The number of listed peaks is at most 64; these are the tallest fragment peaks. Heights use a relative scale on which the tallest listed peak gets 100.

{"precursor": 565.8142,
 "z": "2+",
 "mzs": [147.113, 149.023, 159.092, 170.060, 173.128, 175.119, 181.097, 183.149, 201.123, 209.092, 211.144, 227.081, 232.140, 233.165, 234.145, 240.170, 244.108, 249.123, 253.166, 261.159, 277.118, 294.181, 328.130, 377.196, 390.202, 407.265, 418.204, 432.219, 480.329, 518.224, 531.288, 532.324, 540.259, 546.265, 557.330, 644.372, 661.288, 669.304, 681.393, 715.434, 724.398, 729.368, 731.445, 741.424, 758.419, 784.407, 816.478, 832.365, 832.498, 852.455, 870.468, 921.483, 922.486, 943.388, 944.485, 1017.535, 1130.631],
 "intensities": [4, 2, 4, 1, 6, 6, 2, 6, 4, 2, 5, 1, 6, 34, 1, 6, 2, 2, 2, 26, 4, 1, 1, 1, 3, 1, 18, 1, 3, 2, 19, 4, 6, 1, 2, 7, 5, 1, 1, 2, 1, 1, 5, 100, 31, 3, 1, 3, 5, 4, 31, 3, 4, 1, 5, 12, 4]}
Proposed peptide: IFEPILGEGR (99%)
PTMs: none
Chemical formula: C52H83N13O15
Calculated mass: 1129.6132 Da
Intensity explained: 67%
Cleavages seen: 8 of 9
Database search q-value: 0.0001
From protein: DNA polymerase delta catalytic subunit (Pold1, P52431)
Species: Mus musculus
Measured neutral mass: 1129.614 Da
Order taken from the database: G7-E8
Matched peaks: 741.424 y7+ | 233.165 a2+ | 870.468 y8+ | 261.159 b2+ | 531.288 y5+ | 418.204 y4+ | 1017.535 y9+ | 644.372 y6+ | 175.119 y1+ | 183.149 int(PI-CO) | 232.140 y2+ | 211.144 int(PI) | 852.455 y8-H2O+ | 277.118 int(FE) | 390.202 b3+ | 249.123 int(FE-CO) | 724.398 y7-NH3+

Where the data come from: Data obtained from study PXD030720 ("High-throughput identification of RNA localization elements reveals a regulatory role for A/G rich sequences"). The analysed material came from Mus musculus. Desthiobiotinylated in vitro transcribed RNA probes on streptavidin beads incubated with differentiated CAD or N2a cell lysate; eluates TCA-precipitated, microwave-assisted trypsin digestion; nanoAcquity UPLC with Q Exactive, HCD; MaxQuant label-free. Conditions of this sample: material: RNA pull-down eluate from differentiated neuronal cell lysate; extract: desthiobiotinylated RNA affinity purification. The digestion used trypsin. Note that the instrument was Q Exactive HF. Where isotope peaks gave a fragment's charge, it was converted to its singly charged m/z.